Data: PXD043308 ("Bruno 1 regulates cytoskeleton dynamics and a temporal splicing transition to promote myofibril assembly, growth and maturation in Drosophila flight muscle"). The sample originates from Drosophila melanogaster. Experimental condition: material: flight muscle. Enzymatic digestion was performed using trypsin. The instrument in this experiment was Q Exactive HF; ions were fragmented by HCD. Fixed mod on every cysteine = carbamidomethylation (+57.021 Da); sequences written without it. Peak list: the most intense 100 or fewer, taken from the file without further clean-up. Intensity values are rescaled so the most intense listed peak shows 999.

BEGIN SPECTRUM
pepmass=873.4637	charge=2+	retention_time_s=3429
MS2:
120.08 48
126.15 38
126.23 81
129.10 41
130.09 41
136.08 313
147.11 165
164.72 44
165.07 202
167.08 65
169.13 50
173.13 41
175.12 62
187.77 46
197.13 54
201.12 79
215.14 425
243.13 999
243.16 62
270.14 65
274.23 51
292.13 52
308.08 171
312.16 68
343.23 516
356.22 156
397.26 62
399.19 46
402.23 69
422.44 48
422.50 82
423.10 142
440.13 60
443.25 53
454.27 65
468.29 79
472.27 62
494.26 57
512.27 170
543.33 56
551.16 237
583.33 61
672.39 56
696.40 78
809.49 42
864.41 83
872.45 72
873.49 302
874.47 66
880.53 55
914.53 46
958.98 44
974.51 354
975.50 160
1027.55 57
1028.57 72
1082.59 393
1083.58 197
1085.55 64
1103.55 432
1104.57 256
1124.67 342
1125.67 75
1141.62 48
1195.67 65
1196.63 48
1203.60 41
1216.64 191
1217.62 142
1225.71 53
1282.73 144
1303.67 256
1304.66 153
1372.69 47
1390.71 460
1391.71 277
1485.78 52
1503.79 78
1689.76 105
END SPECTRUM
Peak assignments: 147.11: y1, 343.23: y3, 472.27: y4, 672.39: y6, 974.51: y9, 1103.55: y10, 1216.64: y11, 1303.67: y12, 1390.71: y13, 1503.79: y14, 243.13: b2, 356.22: b3, 443.25: b4, 129.10: y1-H2O, 130.09: y1-NH3, 454.27: y4-H2O, 1085.55: y10-H2O, 1372.69: y13-H2O, 1485.78: y14-H2O, 512.27: b5-H2O, 215.14: a2, 169.13: int(PV-CO), 173.13: int(IS-CO), 197.13: int(PV), 201.12: int(IS), 1304.66: y12 M+1, 1391.71: y13 M+1
Potential peptides:
1) IEISSIETNSSLEPVK (prob. 99%)
PTMs: none
Calculated monoisotopic mass: 1744.9095 Da
Error: +1.9 ppm
Explained intensity: 50%
Backbone bonds with an ion: 10 of 15
Neutral mass: 1744.913 Da
Order taken from the database: I1-E2, T8-S10, S11-L12, P14-V15